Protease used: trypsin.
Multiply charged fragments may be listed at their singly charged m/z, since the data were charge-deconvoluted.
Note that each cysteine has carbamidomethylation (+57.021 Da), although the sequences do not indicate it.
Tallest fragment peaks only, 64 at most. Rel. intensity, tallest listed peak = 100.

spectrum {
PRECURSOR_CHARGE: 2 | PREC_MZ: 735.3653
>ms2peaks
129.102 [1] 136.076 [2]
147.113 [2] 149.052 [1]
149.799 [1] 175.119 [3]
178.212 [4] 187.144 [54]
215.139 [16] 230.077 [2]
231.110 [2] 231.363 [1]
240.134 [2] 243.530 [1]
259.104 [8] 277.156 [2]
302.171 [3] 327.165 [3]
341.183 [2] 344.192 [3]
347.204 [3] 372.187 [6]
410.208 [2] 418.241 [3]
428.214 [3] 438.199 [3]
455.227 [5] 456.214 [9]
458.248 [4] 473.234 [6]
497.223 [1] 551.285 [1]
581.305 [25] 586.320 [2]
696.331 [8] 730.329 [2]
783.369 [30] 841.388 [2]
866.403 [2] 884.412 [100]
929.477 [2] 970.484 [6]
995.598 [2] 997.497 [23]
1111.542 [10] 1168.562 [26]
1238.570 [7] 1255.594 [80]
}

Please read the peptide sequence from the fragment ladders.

Converting the precursor at m/z 735.3653 (2+) to neutral mass gives 1468.716 Da.

y ladder, read from the C-terminal end, beginning with water plus a proton (19.018):
y1 175.119: +156.101 = R
y3 347.204: +172.085 = perhaps A + T (order unknown)
y4 418.241: +71.037 = A
y5 581.305: +163.064 = Y
y6 696.331: +115.026 = D
y7 783.369: +87.038 = S
y8 884.412: +101.043 = T
y9 997.497: +113.085 = L/I
y10 1111.542: +114.045 = N
y11 1168.562: +57.020 = G
y12 1255.594: +87.032 = S
Between the last y ion and the whole peptide (MH+): 214.13 = perhaps L/I + T (order unknown)

b series, read from the N-terminus, beginning at a proton (1.007):
b2 215.139: +214.132 = perhaps L/I + T (order unknown)
b3 302.171: +87.032 = S
b5 473.234: +171.063 = perhaps G + N (order unknown)
b6 586.320: +113.086 = L/I

Result: <214.132>SGNLTSDYA<172.085>R, incomplete where a mass is shown. Mass does not tell L from I, so L stands for either.

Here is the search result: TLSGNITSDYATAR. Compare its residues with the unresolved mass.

214.132 Da is TL, whose residues add up to 214.132.
172.085 Da is TA, whose residues add up to 172.085.
Its calculated mass is 1468.716 Da, and the precursor gives 1468.716.

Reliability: confident
Peak identities: 884.412: y8 | 1255.594: y12 | 187.144: a2 | 783.369: y7 | 1168.562: y11 | 581.305: y5 | 997.497: y9 | 215.139: b2 | 1111.542: y10 | 456.214: b5-17 | 696.331: y6 | 259.104: int(SGN) | 1238.570: y12-17 | 473.234: b5 | 372.187: int(LSGN) | 455.227: b5-18 | 347.204: y3 | 302.171: b3 | 418.241: y4 | 175.119: y1 | 586.320: b6 | 866.403: y8-18 | 341.183: b4-18 | 136.076: Y immonium